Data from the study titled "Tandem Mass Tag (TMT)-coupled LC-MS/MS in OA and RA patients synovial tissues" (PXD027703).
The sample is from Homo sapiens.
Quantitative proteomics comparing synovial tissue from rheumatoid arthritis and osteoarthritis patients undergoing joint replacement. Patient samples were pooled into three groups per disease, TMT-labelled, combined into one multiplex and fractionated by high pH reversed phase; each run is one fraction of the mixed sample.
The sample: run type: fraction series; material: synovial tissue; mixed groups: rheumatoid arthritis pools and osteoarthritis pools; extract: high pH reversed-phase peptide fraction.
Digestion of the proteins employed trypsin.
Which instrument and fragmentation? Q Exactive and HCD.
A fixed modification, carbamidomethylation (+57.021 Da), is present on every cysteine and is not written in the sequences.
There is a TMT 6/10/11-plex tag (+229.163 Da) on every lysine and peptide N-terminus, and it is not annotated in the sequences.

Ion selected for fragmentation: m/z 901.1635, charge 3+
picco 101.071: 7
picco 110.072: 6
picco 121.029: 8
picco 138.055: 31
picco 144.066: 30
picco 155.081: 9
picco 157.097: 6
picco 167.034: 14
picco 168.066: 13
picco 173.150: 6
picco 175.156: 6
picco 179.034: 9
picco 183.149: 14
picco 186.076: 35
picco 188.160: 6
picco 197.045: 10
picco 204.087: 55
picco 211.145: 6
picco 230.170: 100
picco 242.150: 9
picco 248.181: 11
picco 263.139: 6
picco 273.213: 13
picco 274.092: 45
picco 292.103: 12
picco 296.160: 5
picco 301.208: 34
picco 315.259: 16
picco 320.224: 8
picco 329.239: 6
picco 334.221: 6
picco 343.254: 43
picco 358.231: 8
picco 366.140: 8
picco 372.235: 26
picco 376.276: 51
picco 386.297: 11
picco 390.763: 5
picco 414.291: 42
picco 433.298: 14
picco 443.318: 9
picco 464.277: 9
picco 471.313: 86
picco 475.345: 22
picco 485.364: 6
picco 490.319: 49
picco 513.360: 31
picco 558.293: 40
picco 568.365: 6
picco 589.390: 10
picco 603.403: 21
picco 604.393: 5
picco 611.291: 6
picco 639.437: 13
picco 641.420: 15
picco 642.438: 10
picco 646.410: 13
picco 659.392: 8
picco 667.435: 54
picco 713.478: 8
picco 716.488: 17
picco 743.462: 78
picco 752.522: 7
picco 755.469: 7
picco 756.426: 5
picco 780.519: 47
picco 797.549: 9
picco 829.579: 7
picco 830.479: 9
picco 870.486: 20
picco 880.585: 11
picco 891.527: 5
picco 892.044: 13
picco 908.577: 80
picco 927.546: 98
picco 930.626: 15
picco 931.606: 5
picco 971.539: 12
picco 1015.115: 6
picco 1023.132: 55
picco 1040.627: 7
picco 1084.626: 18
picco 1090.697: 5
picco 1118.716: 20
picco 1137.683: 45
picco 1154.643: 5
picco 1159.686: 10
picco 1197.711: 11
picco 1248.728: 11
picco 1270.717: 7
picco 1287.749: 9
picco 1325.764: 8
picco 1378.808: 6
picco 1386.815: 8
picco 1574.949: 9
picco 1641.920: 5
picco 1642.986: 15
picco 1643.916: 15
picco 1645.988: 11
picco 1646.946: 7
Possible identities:
1. LQPVLQPLPS(+656.23)PGVGGK, probability 90%
Mods: O-linked sugar of composition HexNAc1Hex1NeuAc1 on S10
Chemical formula: C114[13C]8H203N23[15N]2O42
Monoisotopic mass: 2700.4727 Da
Precursor error: -1.5 ppm
Order not fixed by the main ion series: P9-S10
Explained peaks:
* 101.071 = immonium Q
* 138.055 = HexNAc fragment
* 144.066 = HexNAc fragment
* 155.081 = internal PG
* 157.097 = internal GV
* 168.066 = HexNAc-2H2O
* 183.149 = internal PL-CO
* 186.076 = HexNAc-H2O
* 204.087 = HexNAc
* 211.145 = internal PL
* 230.170 = tag ion
* 242.150 = internal LQ
* 274.092 = NeuAc-H2O
* 292.103 = NeuAc
* 315.259 = a1
* 343.254 = b1
* 366.140 = HexHexNAc
* 372.235 = y6 2+
* 376.276 = y1
* 433.298 = y2
* 443.318 = a2
* 464.277 = y8 2+
* 471.313 = b2
* 490.319 = y3
* 568.365 = b3
* 589.390 = y4
* 639.437 = a4
* 646.410 = y5
* 667.435 = b4
* 743.462 = y6
* 752.522 = a5
* 780.519 = b5
* 880.585 = a6
* 908.577 = b6
* 927.546 = y8
* 1023.132 = Y0 2+
* 1040.627 = y9
* 1118.716 = b8
* 1137.683 = y10
* 1574.949 = y14